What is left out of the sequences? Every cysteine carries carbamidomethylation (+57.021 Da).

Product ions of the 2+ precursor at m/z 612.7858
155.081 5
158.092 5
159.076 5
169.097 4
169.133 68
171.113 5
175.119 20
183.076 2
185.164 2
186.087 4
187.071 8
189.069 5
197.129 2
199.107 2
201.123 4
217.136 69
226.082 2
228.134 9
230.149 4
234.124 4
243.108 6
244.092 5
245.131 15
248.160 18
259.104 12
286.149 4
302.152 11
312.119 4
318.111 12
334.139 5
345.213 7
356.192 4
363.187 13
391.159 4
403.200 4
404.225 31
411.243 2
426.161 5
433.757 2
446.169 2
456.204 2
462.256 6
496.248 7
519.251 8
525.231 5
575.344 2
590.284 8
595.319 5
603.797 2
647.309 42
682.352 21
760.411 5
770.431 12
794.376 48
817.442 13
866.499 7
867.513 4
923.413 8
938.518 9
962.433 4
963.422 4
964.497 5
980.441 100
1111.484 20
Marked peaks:
* 175.12 = y1 +R
* 404.23 = y3 +TQ
* 519.25 = y4 +D
* 590.28 = y5 +A
* 647.31 = y6 +G
* 794.38 = y7 +F
* 923.41 = y8 +E
* 980.44 = y9 +G
* 1111.48 = y10 +M
* 245.13 = b2 +IM
* 302.15 = b3 +G
* 158.09 = y1-NH3
* 286.15 = y2-NH3
* 962.43 = y9-H2O
* 963.42 = y9-NH3
* 217.14 = a2
* 159.08 = GE-CO internal
* 187.07 = GE internal
* 189.07 = MG internal
* 244.09 = GAD internal
* 318.11 = MGE internal
* 334.14 = GEF internal
* 391.16 = GEFG internal
Possible sequences:
#1 IMGEFGADTQR | 0.99
Molecular formula: C51H81N15O18S | Theoretical neutral mass: 1223.5605 Da | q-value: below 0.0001 | Protein match: Phenylacetic acid degradation protein, putative (SPO0752, Q5LVF0) | Order not fixed by the main ion series: T9-Q10
Probably mixed in: SGNFGGQLVDTK (2+), giving y2 248.16, b3 259.10, y3 363.19, y4 462.26, y8 817.44

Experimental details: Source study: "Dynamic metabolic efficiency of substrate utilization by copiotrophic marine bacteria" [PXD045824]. The study covers Alteromonas macleodii and Ruegeria pomeroyi DSS-3. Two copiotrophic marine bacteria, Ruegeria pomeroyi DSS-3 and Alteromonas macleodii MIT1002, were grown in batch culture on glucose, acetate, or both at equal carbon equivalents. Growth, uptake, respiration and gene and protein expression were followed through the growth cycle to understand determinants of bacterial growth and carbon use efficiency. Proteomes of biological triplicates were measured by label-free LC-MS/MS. Conditions of this sample: strain: DSS-3; material: cells; medium: acetate. Enzymatic digestion was performed using trypsin. Mass spectrometer: Orbitrap Fusion.